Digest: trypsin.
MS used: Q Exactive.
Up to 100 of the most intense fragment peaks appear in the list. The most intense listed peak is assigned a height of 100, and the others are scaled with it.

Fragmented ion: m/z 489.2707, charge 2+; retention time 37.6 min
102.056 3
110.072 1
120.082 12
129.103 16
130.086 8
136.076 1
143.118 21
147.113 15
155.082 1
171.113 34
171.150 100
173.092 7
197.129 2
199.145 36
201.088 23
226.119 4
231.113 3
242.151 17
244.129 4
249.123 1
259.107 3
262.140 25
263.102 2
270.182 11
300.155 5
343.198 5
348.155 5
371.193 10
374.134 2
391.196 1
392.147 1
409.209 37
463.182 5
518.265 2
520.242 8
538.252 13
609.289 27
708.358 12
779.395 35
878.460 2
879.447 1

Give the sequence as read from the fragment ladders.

A neutral mass of 976.527 Da follows from the precursor at m/z 489.2707 with charge 2+.

From the C-terminus, the y series, with water plus one proton (19.018) as its origin:
y1 147.113: +128.095 = K
y2 262.140: +115.027 = D
y3 409.209: +147.069 = F
y4 538.252: +129.043 = E
y5 609.289: +71.037 = A
y6 708.358: +99.069 = V
y7 779.395: +71.037 = A
y8 878.460: +99.065 = V
Mass difference, last y ion to MH+: 99.07 = V

Start at 1.007 (a proton) and follow the b series from the N-terminus:
b2 199.145: +198.138 = tentatively V + V
b3 270.182: +71.037 = A

The matched peptide reads VVAVAEFDK and has a calculated mass of 976.523 Da.

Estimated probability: 99%
Identified fragments: 102.056 imm. E, 120.082 imm. F, 129.103 y1-H2O, 130.086 y1-NH3, 143.118 internal VA-CO, 147.113 y1, 171.113 internal VA, 171.150 a2, 173.092 internal AE-CO, 199.145 b2, 201.088 internal AE, 242.151 internal AVA, 244.129 y2-H2O, 262.140 y2, 263.102 internal FD, 270.182 b3, 300.155 internal VAE, 348.155 internal AEF, 371.193 internal AVAE, 374.134 internal EFD-H2O, 391.196 y3-H2O, 392.147 internal EFD, 409.209 y3, 463.182 internal AEFD, 520.242 y4-H2O, 538.252 y4, 609.289 y5, 708.358 y6, 779.395 y7, 878.460 y8